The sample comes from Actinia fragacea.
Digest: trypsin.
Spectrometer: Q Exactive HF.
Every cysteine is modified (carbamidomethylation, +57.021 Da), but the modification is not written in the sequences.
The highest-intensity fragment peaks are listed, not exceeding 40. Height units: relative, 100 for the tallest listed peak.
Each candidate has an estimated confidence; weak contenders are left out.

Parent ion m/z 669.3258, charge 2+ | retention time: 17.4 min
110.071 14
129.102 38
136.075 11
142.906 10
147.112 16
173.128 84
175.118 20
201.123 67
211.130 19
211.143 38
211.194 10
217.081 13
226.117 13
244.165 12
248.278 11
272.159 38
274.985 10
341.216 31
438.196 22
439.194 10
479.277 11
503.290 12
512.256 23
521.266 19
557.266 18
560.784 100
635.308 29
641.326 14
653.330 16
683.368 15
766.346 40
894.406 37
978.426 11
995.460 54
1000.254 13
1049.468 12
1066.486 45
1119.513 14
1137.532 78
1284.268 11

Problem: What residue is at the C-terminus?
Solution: Arginine, i.e. R.

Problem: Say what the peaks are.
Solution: 175.118: y1, 521.266: y5, 635.308: y6, 766.346: y7, 894.406: y8, 995.460: y9, 1066.486: y10, 1137.532: y11, 201.123: b2, 272.159: b3, 439.194: y8-NH3(2+), 978.426: y9-NH3, 1049.468: y10-NH3, 1119.513: y11-H2O, 173.128: a2, 244.165: a3

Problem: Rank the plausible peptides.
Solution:
1) TVAATQMNATSSR (0.99)